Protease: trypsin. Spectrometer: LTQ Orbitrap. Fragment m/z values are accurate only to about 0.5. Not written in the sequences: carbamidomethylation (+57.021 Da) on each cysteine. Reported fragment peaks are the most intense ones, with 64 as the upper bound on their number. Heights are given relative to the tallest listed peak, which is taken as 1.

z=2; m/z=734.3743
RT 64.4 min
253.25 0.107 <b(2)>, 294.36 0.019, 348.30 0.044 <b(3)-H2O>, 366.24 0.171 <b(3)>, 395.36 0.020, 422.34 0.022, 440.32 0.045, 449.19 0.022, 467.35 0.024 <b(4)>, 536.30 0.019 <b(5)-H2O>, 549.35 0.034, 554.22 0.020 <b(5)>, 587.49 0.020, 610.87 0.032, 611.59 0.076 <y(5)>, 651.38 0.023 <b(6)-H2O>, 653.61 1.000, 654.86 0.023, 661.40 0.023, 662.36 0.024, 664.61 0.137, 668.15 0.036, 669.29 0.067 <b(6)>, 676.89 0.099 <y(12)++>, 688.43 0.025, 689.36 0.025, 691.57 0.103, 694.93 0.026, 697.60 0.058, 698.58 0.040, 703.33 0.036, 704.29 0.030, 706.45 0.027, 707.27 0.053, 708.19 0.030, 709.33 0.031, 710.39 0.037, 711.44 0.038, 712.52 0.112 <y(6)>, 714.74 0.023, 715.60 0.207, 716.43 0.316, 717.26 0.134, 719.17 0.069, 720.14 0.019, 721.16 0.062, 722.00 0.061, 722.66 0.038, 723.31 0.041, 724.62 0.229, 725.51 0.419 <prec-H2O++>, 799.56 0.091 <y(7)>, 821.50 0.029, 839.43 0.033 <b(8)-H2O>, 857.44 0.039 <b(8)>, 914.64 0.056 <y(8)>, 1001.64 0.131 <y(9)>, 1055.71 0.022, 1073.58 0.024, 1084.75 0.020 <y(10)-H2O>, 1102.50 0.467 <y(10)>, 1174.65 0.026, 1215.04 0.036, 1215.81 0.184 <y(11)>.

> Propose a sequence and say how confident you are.
- DHITSDSTPLTFK[+6.0201]: firm, 99%

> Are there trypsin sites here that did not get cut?
Missed cleavages: none.

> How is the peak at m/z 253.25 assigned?
For m/z 253.25, the assignment is b(2): the first 2 residues (DH), charge 1+.

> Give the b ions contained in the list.
b2, b3, b4, b5, b6 and b8.

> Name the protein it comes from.
Nucleoporin NUP159 (NUP159, P40477), residues 69 to 81.